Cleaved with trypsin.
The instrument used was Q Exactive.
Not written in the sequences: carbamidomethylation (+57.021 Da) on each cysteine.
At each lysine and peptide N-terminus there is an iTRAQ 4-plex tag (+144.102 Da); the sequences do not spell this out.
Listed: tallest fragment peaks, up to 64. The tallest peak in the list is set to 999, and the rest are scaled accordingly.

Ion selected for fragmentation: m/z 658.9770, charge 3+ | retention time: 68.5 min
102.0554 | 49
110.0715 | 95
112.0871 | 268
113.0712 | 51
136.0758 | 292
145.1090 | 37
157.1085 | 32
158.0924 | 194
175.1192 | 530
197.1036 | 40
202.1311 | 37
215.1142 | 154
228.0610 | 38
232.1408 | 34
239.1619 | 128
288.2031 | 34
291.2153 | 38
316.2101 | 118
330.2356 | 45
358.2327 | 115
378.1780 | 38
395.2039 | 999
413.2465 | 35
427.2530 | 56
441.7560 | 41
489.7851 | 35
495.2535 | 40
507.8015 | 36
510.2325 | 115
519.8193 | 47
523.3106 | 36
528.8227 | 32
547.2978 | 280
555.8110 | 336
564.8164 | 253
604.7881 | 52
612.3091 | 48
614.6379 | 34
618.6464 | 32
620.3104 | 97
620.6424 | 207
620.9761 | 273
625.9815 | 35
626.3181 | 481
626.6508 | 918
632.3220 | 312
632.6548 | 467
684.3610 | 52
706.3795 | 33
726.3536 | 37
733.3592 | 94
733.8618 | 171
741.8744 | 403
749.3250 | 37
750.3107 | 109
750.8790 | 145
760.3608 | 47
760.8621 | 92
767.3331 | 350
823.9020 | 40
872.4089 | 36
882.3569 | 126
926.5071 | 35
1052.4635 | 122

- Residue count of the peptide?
  The peptide has 15 residues.

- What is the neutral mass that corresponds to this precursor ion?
  1973.909 Da, from (m/z − 1.00728) × 3.

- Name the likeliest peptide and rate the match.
  GRS[Phospho]LERGLDQEDYGR
Reliability: 99%
Not ruled out: none

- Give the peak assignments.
  102.0554 (imm. E), 112.0871 (imm. R-NH3), 136.0758 (imm. Y), 145.1090 (cleaved tag), 157.1085 (y1-H2O+), 158.0924 (y1-NH3+), 175.1192 (y1+), 202.1311 (b1+), 215.1142 (y2-NH3+), 232.1408 (y2+), 330.2356 (a2+), 358.2327 (b2+), 378.1780 (y3-NH3+), 395.2039 (y3+), 413.2465 (b6-H3PO4++), 427.2530 (b3-H3PO4+), 441.7560 (b7-H3PO4++), 510.2325 (y4+), 555.8110 (b9-H3PO4++), 620.3104 (b4-H2O+), 626.3181 (precursor-H3PO4+++), 626.6508 (precursor-H3PO4+++ iso1), 684.3610 (b11-H3PO4++), 741.8744 (b12-H3PO4++), 749.3250 (y6-H2O+), 750.3107 (y6-NH3+), 760.3608 (y13-H3PO4++), 767.3331 (y6+), 882.3569 (y7+), 1052.4635 (y9+)